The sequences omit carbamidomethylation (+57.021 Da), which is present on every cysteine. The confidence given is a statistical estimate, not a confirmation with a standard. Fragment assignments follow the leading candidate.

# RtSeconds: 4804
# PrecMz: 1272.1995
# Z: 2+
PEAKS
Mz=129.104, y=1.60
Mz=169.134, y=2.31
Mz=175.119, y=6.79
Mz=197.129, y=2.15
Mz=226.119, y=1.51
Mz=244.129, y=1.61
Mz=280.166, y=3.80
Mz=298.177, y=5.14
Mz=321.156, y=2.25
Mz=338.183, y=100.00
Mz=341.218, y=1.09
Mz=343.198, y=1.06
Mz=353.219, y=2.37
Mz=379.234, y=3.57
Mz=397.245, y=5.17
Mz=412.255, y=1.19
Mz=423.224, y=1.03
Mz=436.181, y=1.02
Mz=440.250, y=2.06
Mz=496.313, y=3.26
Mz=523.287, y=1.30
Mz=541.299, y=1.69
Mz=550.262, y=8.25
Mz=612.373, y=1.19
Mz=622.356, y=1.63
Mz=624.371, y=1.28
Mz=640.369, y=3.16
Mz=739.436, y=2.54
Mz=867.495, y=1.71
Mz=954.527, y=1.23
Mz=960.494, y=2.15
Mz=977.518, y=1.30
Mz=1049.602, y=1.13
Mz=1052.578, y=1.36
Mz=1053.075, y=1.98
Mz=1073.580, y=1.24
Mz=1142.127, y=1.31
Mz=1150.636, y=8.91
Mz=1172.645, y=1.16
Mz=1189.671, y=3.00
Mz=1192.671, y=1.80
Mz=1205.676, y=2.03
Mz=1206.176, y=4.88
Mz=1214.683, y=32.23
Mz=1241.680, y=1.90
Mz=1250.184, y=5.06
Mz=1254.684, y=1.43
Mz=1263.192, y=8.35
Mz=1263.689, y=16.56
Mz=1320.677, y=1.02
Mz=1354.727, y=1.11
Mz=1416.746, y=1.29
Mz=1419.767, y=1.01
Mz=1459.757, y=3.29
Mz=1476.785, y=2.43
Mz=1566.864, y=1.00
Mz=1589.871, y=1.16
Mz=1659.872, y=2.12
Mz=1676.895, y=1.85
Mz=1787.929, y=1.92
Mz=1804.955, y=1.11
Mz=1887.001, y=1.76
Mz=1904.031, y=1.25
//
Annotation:
* 175.12 = y1
* 338.18 = y2
* 550.26 = y4
* 977.52 = y8
* 1189.67 = y10
* 1419.77 = y12
* 1476.79 = y13
* 1589.87 = y14
* 1676.90 = y15
* 1804.96 = y16
* 1904.03 = y17
* 1052.58 = y19++
* 1150.64 = y21++
* 1214.68 = y22++
* 244.13 = b2
* 440.25 = b4
* 541.30 = b5
* 640.37 = b6
* 739.44 = b7
* 867.50 = b8
* 954.53 = b9
* 1354.73 = b13
* 1566.86 = b15
* 321.16 = y2-NH3
* 436.18 = y3-NH3
* 960.49 = y8-NH3
* 1073.58 = y9-NH3
* 1172.65 = y10-NH3
* 1459.76 = y13-NH3
* 1659.87 = y15-NH3
* 1787.93 = y16-NH3
* 1887.00 = y17-NH3
* 1142.13 = y21-NH3++
* 1205.68 = y22-H2O++
* 1206.18 = y22-NH3++
* 226.12 = b2-H2O
* 423.22 = b4-NH3
* 523.29 = b5-H2O
* 622.36 = b6-H2O
* 1049.60 = b10-H2O
* 412.26 = a4
* 612.37 = a6
* 1263.19 = parent-H2O++
* 1263.69 = parent-NH3++
* 169.13 = int PV-CO
* 197.13 = int PV
* 280.17 = int PVT-H2O
* 298.18 = int PVT
* 397.25 = int PVTV
* 496.31 = int PVTVV
* 624.37 = int PVTVVQ
* 1053.08 = y19++ M+1
Candidate: DKPVTVVQSIGTEVIGTLRPDYR
Est. probability: 0.99
Runners-up: none
PTMs: none
Molecular formula: C112H187N31O36
Precursor error: +3.5 ppm
Matched intensity: 92%
Backbone bonds with an ion: 15 of 22
Protein: Hepatic and glial cell adhesion molecule (HEPACAM, Q14CZ8)
Measured neutral mass: 2542.384 Da
Residues whose order the peaks leave open: P3-V4, T12-E13, V14-I15, G16-R19, P20-D21

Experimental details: Organism(s): Homo sapiens. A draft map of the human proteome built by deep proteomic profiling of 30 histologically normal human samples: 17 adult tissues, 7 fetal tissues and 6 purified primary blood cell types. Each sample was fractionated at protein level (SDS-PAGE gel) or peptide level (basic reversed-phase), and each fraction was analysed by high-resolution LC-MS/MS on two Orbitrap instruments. Enzymatic digestion was performed using trypsin. For these spectra the fragmentation method was HCD.